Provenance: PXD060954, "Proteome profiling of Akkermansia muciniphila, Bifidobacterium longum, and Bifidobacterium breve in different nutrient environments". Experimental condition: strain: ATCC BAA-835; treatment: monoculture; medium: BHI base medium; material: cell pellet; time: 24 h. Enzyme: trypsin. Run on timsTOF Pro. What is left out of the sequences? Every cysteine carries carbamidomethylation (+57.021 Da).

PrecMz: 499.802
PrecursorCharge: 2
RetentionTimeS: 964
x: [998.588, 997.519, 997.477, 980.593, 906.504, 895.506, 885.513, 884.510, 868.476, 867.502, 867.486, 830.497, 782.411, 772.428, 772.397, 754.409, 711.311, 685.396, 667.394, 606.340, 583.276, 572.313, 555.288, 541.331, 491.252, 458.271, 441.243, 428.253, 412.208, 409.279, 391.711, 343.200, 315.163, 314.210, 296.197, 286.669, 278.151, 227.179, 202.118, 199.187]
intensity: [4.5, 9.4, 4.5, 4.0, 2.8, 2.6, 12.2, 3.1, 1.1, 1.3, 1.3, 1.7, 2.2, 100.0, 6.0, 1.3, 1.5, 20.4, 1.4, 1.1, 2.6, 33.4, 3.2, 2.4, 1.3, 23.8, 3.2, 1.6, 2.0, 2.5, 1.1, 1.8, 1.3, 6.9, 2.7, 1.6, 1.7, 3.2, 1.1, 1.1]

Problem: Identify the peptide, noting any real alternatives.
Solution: LLSINPVSR - 99%

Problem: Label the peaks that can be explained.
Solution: 772.428 [y7], 572.313 [y5], 458.271 [y4], 685.396 [y6], 885.513 [y8], 314.210 [b3], 555.288 [y5-NH3], 441.243 [y4-NH3], 296.197 [b3-H2O], 409.279 [b4-H2O], 541.331 [b5], 343.200 [y6 2+], 278.151 [y5-NH3 2+], 667.394 [y6-H2O], 754.409 [y7-H2O], 867.502 [y8-H2O], 315.163 [int SIN], 868.476 [y8-NH3]